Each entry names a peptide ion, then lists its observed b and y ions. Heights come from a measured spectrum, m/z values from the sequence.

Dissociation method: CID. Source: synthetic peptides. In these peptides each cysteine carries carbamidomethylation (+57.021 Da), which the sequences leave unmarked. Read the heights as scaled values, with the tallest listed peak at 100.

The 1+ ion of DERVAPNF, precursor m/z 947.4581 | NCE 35
[
377.182 <7> = y3
401.178 <3> = b3
448.219 <3> = y4
500.246 <1> = b4
571.283 <4> = b5
668.336 <3> = b6
703.389 <16> = y6
782.379 <6> = b7
832.431 <100> = y7
]

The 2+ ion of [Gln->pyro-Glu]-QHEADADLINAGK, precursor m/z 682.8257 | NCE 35
[
204.134 <8> = y2
249.098 <47> = b2
275.171 <11> = y3
378.141 <67> = b3
389.214 <55> = y4
449.178 <44> = b4
458.740 <1> = y9++
488.722 <3> = b9++
494.259 <2> = y10++
502.298 <38> = y5
545.744 <4> = b10++
558.780 <1> = y11++
564.205 <90> = b5
581.262 <3> = b11++
609.773 <3> = b12++
615.382 <51> = y6
627.310 <2> = y12++
635.242 <40> = b6
730.409 <62> = y7
750.269 <65> = b7
801.446 <92> = y8
863.353 <46> = b8
916.473 <100> = y9
976.437 <53> = b9
987.511 <70> = y10
1090.480 <20> = b10
1116.553 <59> = y11
1161.517 <22> = b11
1218.539 <4> = b12
]

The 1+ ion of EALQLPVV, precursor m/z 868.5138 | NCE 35
[
314.207 <14> = y3
427.292 <17> = y4
442.230 <10> = b4
555.314 <100> = b5
652.366 <4> = b6
668.434 <3> = y6
751.435 <30> = b7
]

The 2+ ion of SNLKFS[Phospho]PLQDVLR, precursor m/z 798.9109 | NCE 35
[
288.203 <9> = y2
315.166 <16> = b3
372.224 <2> = y6++
379.168 <1> = b6++
387.271 <22> = y3
427.694 <6> = b7++
443.261 <10> = b4
484.236 <2> = b8++
502.298 <29> = y4
504.250 <2> = y8++
548.265 <2> = b9++
577.784 <3> = y9++
590.330 <34> = b5
605.779 <7> = b10++
630.357 <14> = y5
641.831 <31> = y10++
655.313 <9> = b11++
698.373 <40> = y11++
711.855 <9> = b12++
743.441 <25> = y6
755.395 <24> = y12++
757.328 <13> = b6
840.494 <100> = y7
854.381 <5> = b7
967.465 <3> = b8
1007.492 <27> = y8
1095.523 <9> = b9
1154.561 <52> = y9
1210.550 <13> = b10
1282.656 <5> = y10
1309.619 <3> = b11
1395.740 <2> = y11
1422.703 <11> = b12
]

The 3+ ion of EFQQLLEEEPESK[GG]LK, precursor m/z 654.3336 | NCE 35
[
260.197 <6> = y2
277.118 <3> = b2
295.187 <2> = y4++
359.708 <2> = y5++
405.177 <3> = b3
408.235 <100> = y6++
472.756 <8> = y7++
502.335 <8> = y3
533.235 <5> = b4
537.277 <26> = y8++
589.367 <18> = y4
601.799 <69> = y9++
646.320 <15> = b5
658.341 <13> = y10++
714.883 <91> = y11++
718.409 <8> = y5
759.404 <16> = b6
778.912 <51> = y12++
815.462 <88> = y6
842.941 <28> = y13++
851.402 <4> = b13++
888.446 <10> = b7
907.944 <2> = b14++
916.475 <17> = y14++
944.505 <8> = y7
1017.489 <8> = b8
1073.547 <7> = y8
1146.531 <7> = b9
]

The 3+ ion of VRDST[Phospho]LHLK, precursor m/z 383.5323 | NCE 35
[
128.592 <1> = b2++
130.602 <7> = y2++
147.113 <13> = y1
186.106 <2> = b3++
199.132 <36> = y3++
229.622 <10> = b4++
255.674 <1> = y4++
256.177 <88> = b2
260.197 <30> = y2
371.204 <100> = b3
389.697 <26> = y6++
397.256 <53> = y3
445.200 <43> = b7++
447.210 <10> = y7++
458.236 <14> = b4
501.742 <16> = b8++
510.340 <35> = y4
525.261 <7> = y8++
639.250 <4> = b5
752.334 <4> = b6
]

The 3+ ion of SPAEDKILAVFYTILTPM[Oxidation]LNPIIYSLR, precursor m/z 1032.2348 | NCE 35
[
375.235 <6> = y3
427.735 <1> = b8++
431.263 <2> = y7++
463.253 <1> = b9++
500.199 <3> = b5
538.298 <17> = y4
544.827 <1> = y9++
586.322 <3> = b11++
618.344 <2> = y10++
628.294 <4> = b6
651.382 <8> = y5
666.871 <38> = y11++
717.395 <14> = y12++
718.377 <5> = b13++
741.378 <8> = b7
764.466 <2> = y6
773.937 <3> = y13++
774.919 <7> = b14++
830.479 <6> = y14++
831.461 <15> = b15++
854.462 <8> = b8
861.519 <23> = y7
881.985 <47> = b16++
925.499 <10> = b9
930.511 <1> = b17++
962.534 <2> = y16++
975.562 <18> = y8
1004.029 <25> = b18++
1024.567 <12> = b10
1060.571 <3> = b19++
1088.646 <7> = y9
1117.593 <7> = b20++
1121.121 <3> = y19++
1171.636 <7> = b11
1177.663 <2> = y20++
1222.661 <5> = b22++
1234.205 <1> = y21++
1235.682 <4> = y10
1279.203 <6> = b23++
1298.253 <2> = y22++
1332.734 <100> = y11
1334.699 <31> = b12
1360.735 <10> = b24++
1404.251 <1> = b25++
1420.288 <2> = y24++
1433.782 <29> = y12
1435.747 <11> = b13
1460.793 <5> = b26++
1504.333 <1> = y26++
1546.866 <11> = y13
1548.831 <10> = b14
1661.915 <6> = b15
1762.963 <8> = b16
]

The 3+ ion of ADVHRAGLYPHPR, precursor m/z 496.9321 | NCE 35
[
175.119 <3> = y1
187.071 <3> = b2
205.119 <7> = y3++
253.645 <32> = y4++
272.172 <18> = y2
290.154 <3> = b5++
325.672 <3> = b6++
335.177 <10> = y5++
354.183 <8> = b7++
409.231 <22> = y3
410.725 <48> = b8++
420.230 <2> = y7++
423.199 <8> = b4
455.748 <3> = y8++
506.283 <100> = y4
533.799 <17> = y9++
540.783 <3> = b10++
579.300 <5> = b5
602.328 <50> = y10++
609.312 <10> = b11++
650.337 <2> = b6
651.863 <52> = y11++
669.347 <17> = y5
707.358 <5> = b7
709.376 <8> = y12++
782.431 <2> = y6
820.442 <18> = b8
839.452 <3> = y7
910.489 <2> = y8
983.506 <15> = b9
]